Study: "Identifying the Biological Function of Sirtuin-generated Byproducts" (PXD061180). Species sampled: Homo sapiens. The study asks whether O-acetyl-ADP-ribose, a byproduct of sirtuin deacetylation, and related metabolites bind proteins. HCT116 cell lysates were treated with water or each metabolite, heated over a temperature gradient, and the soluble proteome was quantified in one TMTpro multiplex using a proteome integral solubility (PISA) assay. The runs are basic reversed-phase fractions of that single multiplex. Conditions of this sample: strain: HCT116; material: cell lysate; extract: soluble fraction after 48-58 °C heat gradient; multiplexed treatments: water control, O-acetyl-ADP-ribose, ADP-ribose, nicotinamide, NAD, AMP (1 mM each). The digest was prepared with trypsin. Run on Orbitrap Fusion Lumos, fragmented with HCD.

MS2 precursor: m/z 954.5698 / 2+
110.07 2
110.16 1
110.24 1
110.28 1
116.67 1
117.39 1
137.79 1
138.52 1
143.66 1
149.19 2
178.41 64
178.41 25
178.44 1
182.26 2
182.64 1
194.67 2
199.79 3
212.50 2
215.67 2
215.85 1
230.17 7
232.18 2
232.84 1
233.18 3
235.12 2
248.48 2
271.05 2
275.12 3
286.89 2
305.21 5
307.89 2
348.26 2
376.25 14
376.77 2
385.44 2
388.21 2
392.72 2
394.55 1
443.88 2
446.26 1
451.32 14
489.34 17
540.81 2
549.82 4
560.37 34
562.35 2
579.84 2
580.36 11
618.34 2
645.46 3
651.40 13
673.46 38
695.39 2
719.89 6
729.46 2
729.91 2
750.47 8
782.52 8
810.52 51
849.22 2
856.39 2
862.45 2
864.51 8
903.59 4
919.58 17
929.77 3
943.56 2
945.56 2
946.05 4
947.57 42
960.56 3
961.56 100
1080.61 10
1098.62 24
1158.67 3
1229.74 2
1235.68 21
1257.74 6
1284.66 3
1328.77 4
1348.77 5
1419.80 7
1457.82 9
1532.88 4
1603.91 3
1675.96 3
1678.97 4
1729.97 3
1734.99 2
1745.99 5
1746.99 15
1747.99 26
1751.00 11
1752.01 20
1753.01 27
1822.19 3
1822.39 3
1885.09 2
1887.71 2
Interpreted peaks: 451.32 y1 +K[TMTpro], 580.36 y2 +E, 651.40 y3 +A, 750.47 y4 +V, 864.51 y5 +N, 961.56 y6 +P, 1098.62 y7 +H, 549.82 y7++, 1235.68 y8 +H, 618.34 y8++, 1348.77 y9 +I, 1419.80 y10 +A, 1532.88 y11 +I, 376.25 b1 +[TMTpro]-A, 489.34 b2 +I, 560.37 b3 +A, 673.46 b4 +I, 810.52 b5 +H, 947.57 b6 +H, 1158.67 b8 +PN, 579.84 b8++, 1257.74 b9 +V, 1328.77 b10 +A, 1457.82 b11 +E, 562.35 y2-H2O, 943.56 y6-H2O, 1080.61 y7-H2O, 540.81 y7-H2O++, 348.26 a1, 645.46 a4, 782.52 a5, 919.58 a6, 1229.74 a9, 945.56 precursor-H2O++, 946.05 precursor-NH3++, 235.12 internal HP, 275.12 internal HH, 388.21 internal IHH, 110.07 immonium H, 305.21 intact tag
Sequence: [TMTpro]-AIAIHHPNVAEK[TMTpro]
Reliability: secure, 99%
Could also be: none
Modified residues: a TMTpro tag on the N-terminus and a TMTpro tag on K12; Precursor mass error: +0.6 ppm; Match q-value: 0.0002; Source protein: Protease 1 (P15636); Location: 349-360; Order not shown by the fragments: none